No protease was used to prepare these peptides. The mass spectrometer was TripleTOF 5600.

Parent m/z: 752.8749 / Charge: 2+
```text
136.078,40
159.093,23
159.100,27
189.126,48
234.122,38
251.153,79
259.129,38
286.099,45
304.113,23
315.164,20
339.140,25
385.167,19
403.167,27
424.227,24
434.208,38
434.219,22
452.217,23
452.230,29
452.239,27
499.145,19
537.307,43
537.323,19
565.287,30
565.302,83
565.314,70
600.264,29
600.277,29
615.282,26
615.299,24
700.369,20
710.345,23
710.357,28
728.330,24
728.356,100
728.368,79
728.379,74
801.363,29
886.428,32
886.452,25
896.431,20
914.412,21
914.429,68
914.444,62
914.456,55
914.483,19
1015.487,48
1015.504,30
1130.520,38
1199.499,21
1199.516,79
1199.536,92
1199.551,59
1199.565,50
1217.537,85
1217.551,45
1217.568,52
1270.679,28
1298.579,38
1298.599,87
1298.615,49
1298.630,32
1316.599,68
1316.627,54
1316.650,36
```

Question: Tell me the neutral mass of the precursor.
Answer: The expression (m/z − 1.00728) × 2 evaluates to 1503.735 Da.

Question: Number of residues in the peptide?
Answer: Residues: 13.

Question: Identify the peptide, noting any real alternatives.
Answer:
#1 IHSNIYWTDSVLG	almost certain, 99%

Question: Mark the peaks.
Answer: 136.078 is imm Y | 159.093 is imm W | 189.126 is y2 | 251.153 is b2 | 304.113 is TDS internal | 339.140 is HSN internal | 434.219 is b4-H2O | 452.230 is b4 | 565.314 is b5 | 600.277 is b10-H2O²⁺ | 710.357 is b6-H2O | 728.368 is b6 | 896.431 is b7-H2O | 914.456 is b7 | 1015.504 is b8 | 1130.520 is b9 | 1199.551 is b10-H2O | 1217.551 is b10 | 1298.615 is b11-H2O | 1316.627 is b11

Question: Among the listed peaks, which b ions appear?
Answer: b2, b4, b5, b6, b7, b8, b9, b10 and b11.